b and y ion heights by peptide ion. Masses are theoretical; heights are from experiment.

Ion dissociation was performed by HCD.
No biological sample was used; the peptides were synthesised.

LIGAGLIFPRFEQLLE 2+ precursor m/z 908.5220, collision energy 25
[148.060,281] y_1
[261.145,355] y_2
[284.197,377] b_3
[412.255,641] b_5
[525.340,626] b_6
[638.424,228] b_7
[721.911,1000] b_13++
[778.453,642] b_14++
[834.995,501] b_15++
[1031.552,914] y_8
[1178.620,1000] y_9
[1291.704,722] y_10
[1589.869,360] y_14

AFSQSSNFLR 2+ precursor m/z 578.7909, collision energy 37
[175.119,291] y_1
[219.113,335] b_2
[288.203,101] y_2
[306.145,46] b_3
[434.203,14] b_4
[435.271,121] y_3
[549.314,146] y_4
[636.346,341] y_5
[723.378,927] y_6
[851.437,242] y_7
[938.469,1000] y_8
[1085.537,23] y_9

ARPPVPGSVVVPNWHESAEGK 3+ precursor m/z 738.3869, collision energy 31
[147.113,128] y_1
[204.134,184] y_2
[228.146,97] b_2
[333.177,38] y_3
[379.177,47] y_7++
[381.716,134] b_8++
[404.214,28] y_4
[422.251,320] b_4
[431.251,247] b_9++
[472.217,36] y_8++
[480.785,156] b_10++
[491.246,117] y_5
[521.319,355] b_5
[529.239,68] y_9++
[530.319,35] b_11++
[577.765,708] y_10++
[620.289,172] y_6
[627.299,89] y_11++
[675.394,50] b_7
[757.348,253] y_7
[762.426,257] b_8
[861.494,675] b_9
[905.473,23] b_17++
[943.427,138] y_8
[993.508,27] y_19++
[1057.470,105] y_9
[1059.631,405] b_11
[1154.522,1000] y_10
[1253.591,137] y_11
[1270.727,40] b_13
[1352.659,57] y_12
[1456.806,20] b_14

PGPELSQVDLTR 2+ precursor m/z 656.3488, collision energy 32
[155.081,653] b_2
[175.119,665] y_1
[276.167,74] y_2
[381.177,299] b_4
[389.251,287] y_3
[466.264,145] y_8++
[494.261,226] b_5
[504.278,218] y_4
[579.312,995] y_10++
[603.346,245] y_5
[607.822,221] y_11++
[709.352,89] b_7
[731.405,272] y_6
[818.437,1000] y_7
[931.521,584] y_8
[1060.563,217] y_9
[1157.616,139] y_10
[1214.638,463] y_11

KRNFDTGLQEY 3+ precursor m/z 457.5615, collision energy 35
[182.081,1000] y_1
[285.203,16] b_2
[311.124,19] y_2
[331.174,24] b_5++
[381.698,23] b_6++
[399.246,10] b_3
[410.209,225] b_7++
[466.751,279] b_8++
[530.780,146] b_9++
[546.315,29] b_4
[595.302,52] b_10++
[661.342,133] b_5
[762.389,31] b_6
[819.411,182] b_7
[932.495,127] b_8
[1060.553,22] b_9

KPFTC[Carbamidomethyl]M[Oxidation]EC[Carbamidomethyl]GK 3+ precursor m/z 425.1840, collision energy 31
[147.113,420] y_1
[204.134,572] y_2
[226.155,544] b_2
[364.165,1000] y_3
[373.223,316] b_3
[474.271,495] b_4
[493.208,716] y_4
[634.302,565] b_5
[640.243,661] y_5